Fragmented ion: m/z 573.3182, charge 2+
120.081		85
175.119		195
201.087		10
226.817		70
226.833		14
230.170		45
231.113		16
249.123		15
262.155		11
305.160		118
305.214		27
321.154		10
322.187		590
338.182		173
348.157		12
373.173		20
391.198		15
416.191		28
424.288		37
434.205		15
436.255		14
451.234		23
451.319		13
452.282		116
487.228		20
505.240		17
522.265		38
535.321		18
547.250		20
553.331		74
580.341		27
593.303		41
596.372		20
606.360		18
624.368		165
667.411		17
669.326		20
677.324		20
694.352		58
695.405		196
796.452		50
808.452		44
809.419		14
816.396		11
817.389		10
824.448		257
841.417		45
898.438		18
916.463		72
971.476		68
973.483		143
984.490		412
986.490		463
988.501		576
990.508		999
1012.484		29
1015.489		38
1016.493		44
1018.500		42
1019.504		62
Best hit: [TMTpro]-FTAAEFR
Confidence in the match: 99%
Close rivals: nothing close
Formula: C47[13C]7H81N11[15N]2O14 | Theoretical neutral mass: 1144.6201 Da | Share of listed intensity explained: 38% | Bonds covered: 6 of 6 | Precursor neutral mass: 1144.622 Da
Peak assignments: immonium F = 120.08, y1 = 175.12, y2-NH3 = 305.16, cleaved tag = 305.21, y2 = 322.19, int. AEF = 348.16, int. TAAE = 373.17, a1 = 424.29, y3-NH3 = 434.21, y3 = 451.23, b1 = 452.28, y4-NH3 = 505.24, y4 = 522.27, b2-H2O = 535.32, b2 = 553.33, y5 = 593.30, a3 = 596.37, b3-H2O = 606.36, b3 = 624.37, a4 = 667.41, y6-NH3 = 677.32, y6 = 694.35, b4 = 695.41, a5 = 796.45, b5 = 824.45

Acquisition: Protease for the digest: trypsin. The data come from Orbitrap Fusion Lumos.